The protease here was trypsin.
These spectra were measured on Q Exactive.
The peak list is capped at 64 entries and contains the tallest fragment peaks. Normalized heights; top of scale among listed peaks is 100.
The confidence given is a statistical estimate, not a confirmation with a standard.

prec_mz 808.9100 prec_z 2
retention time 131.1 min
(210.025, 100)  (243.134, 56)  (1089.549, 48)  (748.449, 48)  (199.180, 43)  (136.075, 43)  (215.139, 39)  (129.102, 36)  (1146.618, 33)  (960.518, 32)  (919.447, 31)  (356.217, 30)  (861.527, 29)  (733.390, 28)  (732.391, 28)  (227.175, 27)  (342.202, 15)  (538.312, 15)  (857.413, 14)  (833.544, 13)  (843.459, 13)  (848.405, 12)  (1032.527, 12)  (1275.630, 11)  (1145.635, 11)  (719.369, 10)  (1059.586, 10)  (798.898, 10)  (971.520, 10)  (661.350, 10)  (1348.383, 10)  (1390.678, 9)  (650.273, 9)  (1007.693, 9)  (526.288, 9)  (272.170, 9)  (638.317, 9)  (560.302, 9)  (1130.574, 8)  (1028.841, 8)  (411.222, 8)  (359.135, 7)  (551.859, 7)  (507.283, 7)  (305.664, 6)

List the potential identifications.
LIDWGLAEFYHPR [0.99]

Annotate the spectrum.
272.170: y2
719.369: y5
848.405: y6
919.447: y7
1032.527: y8
1089.549: y9
1275.630: y10
638.317: y10++
227.175: b2
342.202: b3
199.180: a2
359.135: int(DWG)
136.075: imm(Y)
Probable second peptide in the scan: LELLSVNIATGNIEK, charge 2, m/z 807.46; its peaks: b2 243.134, b3 356.217, y5 560.302, y6 661.350, y7 732.391